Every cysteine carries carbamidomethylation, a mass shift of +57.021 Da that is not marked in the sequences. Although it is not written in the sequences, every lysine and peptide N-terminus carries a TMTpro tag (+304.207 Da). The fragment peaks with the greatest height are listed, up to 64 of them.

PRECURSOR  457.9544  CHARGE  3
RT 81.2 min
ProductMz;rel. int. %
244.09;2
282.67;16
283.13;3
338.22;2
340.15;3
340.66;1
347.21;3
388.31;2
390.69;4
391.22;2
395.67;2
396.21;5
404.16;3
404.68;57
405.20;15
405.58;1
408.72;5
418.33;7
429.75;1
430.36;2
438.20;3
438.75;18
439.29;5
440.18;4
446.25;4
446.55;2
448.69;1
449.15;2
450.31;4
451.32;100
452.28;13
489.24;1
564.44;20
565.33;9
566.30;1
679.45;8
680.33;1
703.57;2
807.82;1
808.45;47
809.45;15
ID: FALGDLK [0.90] / FLAGDLK [0.05]
These differ by one swap of neighbours.
Modifications: only the fixed ones | Chemical formula: C52[13C]14H108N10[15N]4O16 | Theoretical neutral mass: 1370.8419 Da | Error: -0.4 ppm | Share of listed intensity explained: 70% | Backbone bonds with an ion: 3 of 6 | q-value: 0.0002 | Protein's organism: Streptomyces formicae | Neutral mass: 1370.841 Da
Fragment annotation for the leading candidate: {"y1": 451.32, "y2": 564.44, "y2²⁺": 282.67, "y3": 679.45, "y3²⁺": 340.15, "b4²⁺": 347.21, "b5": 808.45, "b5²⁺": 404.68, "y2+i": 565.33, "y3+i": 680.33, "b5+i": 809.45}

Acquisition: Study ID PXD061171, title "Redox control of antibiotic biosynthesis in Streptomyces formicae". The sample was taken from Streptomyces formicae. Enzyme used for proteolysis: trypsin. MS2 spectra: CID, acquired on Orbitrap Eclipse. Fragment masses are of low resolution, good to about 0.5 m/z.